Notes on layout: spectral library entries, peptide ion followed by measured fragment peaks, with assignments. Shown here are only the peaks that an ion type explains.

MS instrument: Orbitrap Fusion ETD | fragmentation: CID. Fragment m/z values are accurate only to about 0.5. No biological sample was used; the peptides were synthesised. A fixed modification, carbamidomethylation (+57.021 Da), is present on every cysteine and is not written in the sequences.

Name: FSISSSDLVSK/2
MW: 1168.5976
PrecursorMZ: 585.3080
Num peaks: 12
235.06 19 b2
330.18 30 b3-H2O
435.26 15 b4
468.40 29 y9++
576.54 100 prec-H2O++
577.28 45 prec-NH3++
648.40 21 y6
735.29 54 y7
736.43 23 y7 isotope
822.39 85 y8
823.39 43 y8 isotope
935.47 51 y9
How sure: 0.99

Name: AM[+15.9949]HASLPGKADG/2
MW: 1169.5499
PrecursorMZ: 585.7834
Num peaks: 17
427.19 24 b4
455.42 11 b9++
476.90 77 y10++
490.83 36 b10++
514.22 14 b5
544.28 88 y6
545.26 27 y6 isotope
548.44 58 b11++
576.54 100 prec-H2O++
609.30 19 b6-H2O
627.30 57 b6
628.24 15 b6 isotope
657.40 11 y7
744.40 35 y8
745.38 13 y8 isotope
815.42 17 y9
952.43 15 y10
How sure: 0.99